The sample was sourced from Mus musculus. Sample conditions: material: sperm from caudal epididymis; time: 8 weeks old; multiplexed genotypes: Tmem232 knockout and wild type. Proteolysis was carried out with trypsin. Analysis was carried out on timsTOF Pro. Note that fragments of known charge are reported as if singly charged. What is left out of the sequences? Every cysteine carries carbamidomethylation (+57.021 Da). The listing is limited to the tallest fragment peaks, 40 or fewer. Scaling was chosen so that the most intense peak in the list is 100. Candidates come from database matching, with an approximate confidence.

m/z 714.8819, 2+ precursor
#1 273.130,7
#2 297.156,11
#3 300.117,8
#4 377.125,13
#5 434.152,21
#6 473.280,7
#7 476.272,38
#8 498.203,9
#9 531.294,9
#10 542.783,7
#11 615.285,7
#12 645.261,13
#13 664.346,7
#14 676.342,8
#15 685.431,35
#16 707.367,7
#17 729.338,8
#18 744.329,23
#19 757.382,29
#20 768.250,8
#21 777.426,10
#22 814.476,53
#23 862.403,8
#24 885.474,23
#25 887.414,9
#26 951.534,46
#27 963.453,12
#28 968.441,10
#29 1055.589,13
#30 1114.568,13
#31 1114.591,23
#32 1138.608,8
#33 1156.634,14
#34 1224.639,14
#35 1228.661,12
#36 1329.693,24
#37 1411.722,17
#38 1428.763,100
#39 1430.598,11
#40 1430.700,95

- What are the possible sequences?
  VSQYHELVVQAR (0.99)

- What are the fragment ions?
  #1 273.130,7 ?
#2 297.156,11 b3-H2O
#3 300.117,8 ?
#4 377.125,13 ?
#5 434.152,21 ?
#6 473.280,7 y4
#7 476.272,38 y8 2+
#8 498.203,9 ?
#9 531.294,9 ?
#10 542.783,7 ?
#11 615.285,7 b5
#12 645.261,13 ?
#13 664.346,7 ?
#14 676.342,8 ?
#15 685.431,35 y6
#16 707.367,7 ?
#17 729.338,8 ?
#18 744.329,23 b6
#19 757.382,29 ?
#20 768.250,8 ?
#21 777.426,10 ?
#22 814.476,53 y7
#23 862.403,8 ?
#24 885.474,23 ?
#25 887.414,9 ?
#26 951.534,46 y8
#27 963.453,12 ?
#28 968.441,10 ?
#29 1055.589,13 ?
#30 1114.568,13 ?
#31 1114.591,23 y9
#32 1138.608,8 ?
#33 1156.634,14 ?
#34 1224.639,14 y10-H2O
#35 1228.661,12 ?
#36 1329.693,24 y11
#37 1411.722,17 ?
#38 1428.763,100 prec
#39 1430.598,11 ?
#40 1430.700,95 ?

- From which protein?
  MICOS complex subunit Mic60 (Immt, Q8CAQ8), residues 354 to 365.

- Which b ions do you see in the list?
  b5 and b6.